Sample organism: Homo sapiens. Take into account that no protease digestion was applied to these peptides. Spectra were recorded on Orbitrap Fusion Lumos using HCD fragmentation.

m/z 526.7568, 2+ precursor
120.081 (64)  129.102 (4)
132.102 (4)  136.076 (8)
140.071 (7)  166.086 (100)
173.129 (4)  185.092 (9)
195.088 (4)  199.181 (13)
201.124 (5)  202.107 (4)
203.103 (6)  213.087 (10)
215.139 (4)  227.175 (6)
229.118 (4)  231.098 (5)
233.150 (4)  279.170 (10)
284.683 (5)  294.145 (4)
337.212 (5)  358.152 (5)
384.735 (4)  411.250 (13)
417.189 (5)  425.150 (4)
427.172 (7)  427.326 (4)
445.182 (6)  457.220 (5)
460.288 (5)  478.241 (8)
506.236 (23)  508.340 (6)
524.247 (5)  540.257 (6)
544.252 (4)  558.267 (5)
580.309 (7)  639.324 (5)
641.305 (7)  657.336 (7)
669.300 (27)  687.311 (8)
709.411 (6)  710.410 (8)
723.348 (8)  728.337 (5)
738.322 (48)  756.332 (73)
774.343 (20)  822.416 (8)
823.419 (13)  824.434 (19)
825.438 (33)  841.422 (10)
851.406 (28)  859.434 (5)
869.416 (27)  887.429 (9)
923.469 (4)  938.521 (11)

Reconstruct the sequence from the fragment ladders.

The neutral mass of the precursor (m/z 526.7568, 2+) is 1051.499 Da.

y series from the C-terminal end, starting value H2O + H+ (19.018):
y1 166.086: +147.068 = F
y2 279.170: +113.084 = L/I
y 723.348: +444.178 = a stretch that the mass alone does not identify
y 822.416: +99.068 = V
y 923.469: +101.053 = T
Gap from the last y ion to MH+: 129.04 = E

b series | from N-terminus | start H+ (1.007):
b2 231.098: +230.091 = possibly E + T, or M + V
b 524.247: +293.149 = possibly H + R
b 687.311: +163.064 = Y
b 774.343: +87.032 = S
b 887.429: +113.086 = L/I
What is left from the last b ion to MH+ less water: 147.07 = F

b 524.247 plus y 723.348 differs from the neutral mass plus two protons by 194.08 = possibly G + H

Together the steps give ETV[194.08 Da]YSLF, with each open stretch written as its mass. Leu and Ile weigh the same, so both are written L.

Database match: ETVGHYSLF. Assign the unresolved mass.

GH weighs 194.080, for the gap of 194.08.
The peptide's calculated mass is 1051.497 Da.

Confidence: 0.99
Interpreted peaks: {"166.09": "y1", "279.17": "y2", "723.35": "y6", "822.42": "y7", "923.47": "y8", "231.10": "b2", "524.25": "b5", "687.31": "b6", "774.34": "b7", "887.43": "b8", "213.09": "b2-H2O", "506.24": "b5-H2O", "669.30": "b6-H2O", "756.33": "b7-H2O", "869.42": "b8-H2O", "203.10": "a2", "859.43": "a8", "173.13": "internal TV-CO", "195.09": "internal GH", "201.12": "internal TV", "358.15": "internal GHY", "445.18": "internal GHYS", "457.22": "internal VGHY", "120.08": "imm(F)", "136.08": "imm(Y)"}